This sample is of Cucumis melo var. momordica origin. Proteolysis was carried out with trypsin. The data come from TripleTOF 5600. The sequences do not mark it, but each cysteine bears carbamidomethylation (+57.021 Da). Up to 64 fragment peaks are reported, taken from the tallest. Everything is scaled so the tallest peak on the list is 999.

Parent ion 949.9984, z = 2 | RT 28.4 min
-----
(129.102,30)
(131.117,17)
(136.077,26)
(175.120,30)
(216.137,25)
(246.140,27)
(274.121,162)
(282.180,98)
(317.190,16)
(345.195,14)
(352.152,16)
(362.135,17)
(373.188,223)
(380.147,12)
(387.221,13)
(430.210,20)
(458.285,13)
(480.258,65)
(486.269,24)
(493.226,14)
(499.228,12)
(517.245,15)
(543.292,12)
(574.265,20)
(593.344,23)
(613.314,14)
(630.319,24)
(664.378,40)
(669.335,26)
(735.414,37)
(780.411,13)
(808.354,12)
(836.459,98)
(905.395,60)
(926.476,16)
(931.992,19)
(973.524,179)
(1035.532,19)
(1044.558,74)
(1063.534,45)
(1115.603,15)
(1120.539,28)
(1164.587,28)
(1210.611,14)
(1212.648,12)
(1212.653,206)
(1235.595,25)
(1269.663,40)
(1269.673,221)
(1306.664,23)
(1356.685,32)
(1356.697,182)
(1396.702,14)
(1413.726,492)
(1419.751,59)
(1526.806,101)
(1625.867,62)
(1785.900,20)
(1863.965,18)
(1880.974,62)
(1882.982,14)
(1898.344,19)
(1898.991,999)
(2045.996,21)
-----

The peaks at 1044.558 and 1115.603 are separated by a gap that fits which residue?
The residue matching the gap of 71.045 is alanine (A), residue mass 71.037.

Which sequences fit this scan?
LCVIGSGPAAHTAAIYAAR 99%

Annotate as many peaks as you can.
p = 1898.991, y15 = 1413.726, b3 = 373.188, y13 = 1269.673, y14 = 1356.697, y9 = 973.524, b2 = 274.121, y16 = 1526.806, y8 = 836.459, y10 = 1044.558, y4 = 480.258, y17 = 1625.867, b15 = 1419.751, b11 = 1063.534, y6 = 664.378, y7 = 735.414, y1 = 175.120, b12 = 1164.587, immonium Y = 136.077, b7-H2O = 669.335, b4 = 486.269, b6 = 630.319, b14 = 1306.664, y5 = 593.344, internal CVIG = 430.210, y18 = 1785.900, b10 = 926.476, y3 = 317.190, y11 = 1115.603, a3 = 345.195, y15-NH3 = 1396.702, y12 = 1212.648, b5 = 543.292